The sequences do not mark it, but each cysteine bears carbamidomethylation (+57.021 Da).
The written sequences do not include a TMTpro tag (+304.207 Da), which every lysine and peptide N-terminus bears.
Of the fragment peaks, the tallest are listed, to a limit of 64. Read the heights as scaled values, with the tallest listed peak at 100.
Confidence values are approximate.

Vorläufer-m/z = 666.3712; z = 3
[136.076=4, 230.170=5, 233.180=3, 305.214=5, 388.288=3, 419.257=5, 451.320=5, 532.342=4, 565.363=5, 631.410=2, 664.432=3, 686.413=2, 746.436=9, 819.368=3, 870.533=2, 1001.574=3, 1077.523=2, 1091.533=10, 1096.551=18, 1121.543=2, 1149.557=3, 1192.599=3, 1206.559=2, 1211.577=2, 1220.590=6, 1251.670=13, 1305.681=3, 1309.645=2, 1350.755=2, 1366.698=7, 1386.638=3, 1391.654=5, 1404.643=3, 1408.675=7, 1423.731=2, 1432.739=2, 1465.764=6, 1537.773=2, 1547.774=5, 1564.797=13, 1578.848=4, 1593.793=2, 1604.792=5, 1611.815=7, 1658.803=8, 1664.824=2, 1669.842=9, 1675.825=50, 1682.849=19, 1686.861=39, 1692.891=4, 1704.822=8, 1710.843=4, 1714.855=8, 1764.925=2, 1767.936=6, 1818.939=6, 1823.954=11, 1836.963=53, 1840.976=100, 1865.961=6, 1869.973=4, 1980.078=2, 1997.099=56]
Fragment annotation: no ion series assigned
Interpretation: no confident match

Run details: The sample originates from Rattus norvegicus. Digestion: trypsin. For these measurements the instrument was Q Exactive HF.